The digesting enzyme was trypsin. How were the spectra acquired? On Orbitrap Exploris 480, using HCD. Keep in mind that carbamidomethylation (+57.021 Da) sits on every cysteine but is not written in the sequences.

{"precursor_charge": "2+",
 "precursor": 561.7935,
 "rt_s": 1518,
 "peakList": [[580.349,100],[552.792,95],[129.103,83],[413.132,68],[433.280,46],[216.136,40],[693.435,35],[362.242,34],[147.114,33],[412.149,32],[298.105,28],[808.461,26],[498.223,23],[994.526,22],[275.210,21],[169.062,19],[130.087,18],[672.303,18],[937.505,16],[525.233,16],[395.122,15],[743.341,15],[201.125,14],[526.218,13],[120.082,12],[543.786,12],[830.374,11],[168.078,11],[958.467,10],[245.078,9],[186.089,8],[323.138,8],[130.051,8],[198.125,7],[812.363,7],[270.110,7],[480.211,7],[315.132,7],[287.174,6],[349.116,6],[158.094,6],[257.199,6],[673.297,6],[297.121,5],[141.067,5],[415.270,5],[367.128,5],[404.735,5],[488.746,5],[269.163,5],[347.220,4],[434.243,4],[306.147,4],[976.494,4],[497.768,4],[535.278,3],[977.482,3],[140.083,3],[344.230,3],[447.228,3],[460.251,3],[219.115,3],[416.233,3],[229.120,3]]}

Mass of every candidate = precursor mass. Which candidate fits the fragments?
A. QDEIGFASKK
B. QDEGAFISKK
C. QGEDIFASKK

C
The number of matched b and y ions is 8 for A, 8 for B and 15 for C.

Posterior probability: 99%
Fragment matches:
120.082 imm F
129.103 y1-H2O
130.087 y1-NH3
147.114 y1
158.094 a2
168.078 b2-H2O
169.062 b2-NH3
186.089 b2
198.125 int. SK-H2O
201.125 int. DI-CO
216.136 int. SK
219.115 int. FA
229.120 int. DI
245.078 int. ED
257.199 y2-H2O
269.163 int. ASK-H2O
275.210 y2
287.174 int. ASK
297.121 b3-H2O
298.105 b3-NH3
306.147 int. FAS
315.132 b3
344.230 y3-H2O
347.220 y6(2+)
362.242 y3
404.735 y7(2+)
412.149 b4-H2O
413.132 b4-NH3
415.270 y4-H2O
433.280 y4
434.243 int. FASK
447.228 int. DIFA
460.251 y8-H2O(2+)
488.746 b9(2+)
497.768 y9(2+)
525.233 b5-H2O
526.218 b5-NH3
552.792 parent-H2O(2+)
580.349 y5
672.303 b6-H2O
693.435 y6
743.341 b7-H2O
808.461 y7
830.374 b8-H2O
937.505 y8
958.467 b9-H2O
994.526 y9